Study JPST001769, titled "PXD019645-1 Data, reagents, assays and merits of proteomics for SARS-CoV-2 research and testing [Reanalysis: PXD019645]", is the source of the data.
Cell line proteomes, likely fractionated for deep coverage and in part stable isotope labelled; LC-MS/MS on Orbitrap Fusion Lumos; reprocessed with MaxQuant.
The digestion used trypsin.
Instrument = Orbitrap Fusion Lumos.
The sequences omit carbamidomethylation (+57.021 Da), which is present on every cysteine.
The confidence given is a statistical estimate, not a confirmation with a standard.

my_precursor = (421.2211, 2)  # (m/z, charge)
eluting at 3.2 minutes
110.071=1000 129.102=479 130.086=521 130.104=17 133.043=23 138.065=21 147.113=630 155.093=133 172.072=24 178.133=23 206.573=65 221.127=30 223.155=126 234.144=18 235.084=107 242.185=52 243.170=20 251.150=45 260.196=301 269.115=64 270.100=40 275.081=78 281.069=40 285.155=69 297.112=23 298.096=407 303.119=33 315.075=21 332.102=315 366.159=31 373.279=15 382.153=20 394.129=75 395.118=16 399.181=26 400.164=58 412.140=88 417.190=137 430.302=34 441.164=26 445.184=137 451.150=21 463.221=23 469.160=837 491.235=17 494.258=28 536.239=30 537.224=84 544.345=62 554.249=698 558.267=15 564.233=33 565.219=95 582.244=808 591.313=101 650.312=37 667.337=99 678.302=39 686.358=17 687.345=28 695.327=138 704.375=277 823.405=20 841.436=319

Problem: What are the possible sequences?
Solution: HCNGILK
How sure: 0.99
Also possible: none in contention

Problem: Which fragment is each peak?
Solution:
110.07	Imm-H
129.10	y1-H2O
130.09	y1-NH3
130.10	y1-H2O+i
133.04	Imm-C(cam)
147.11	y1
172.07	internal-NG
235.08	b4(2+)
242.19	y2-H2O
243.17	y2-NH3
260.20	y2
270.10	a2
275.08	internal-CN
285.16	internal-NGI
298.10	b2
332.10	internal-CNG
373.28	y3
394.13	b3-H2O
412.14	b3
430.30	y4
441.16	a4
445.18	internal-CNGI
451.15	b4-H2O
469.16	b4
544.35	y5
554.25	a5
564.23	b5-H2O
565.22	b5-NH3
582.24	b5
667.34	a6
678.30	b6-NH3
687.35	y6-NH3
695.33	b6
704.38	y6
841.44	p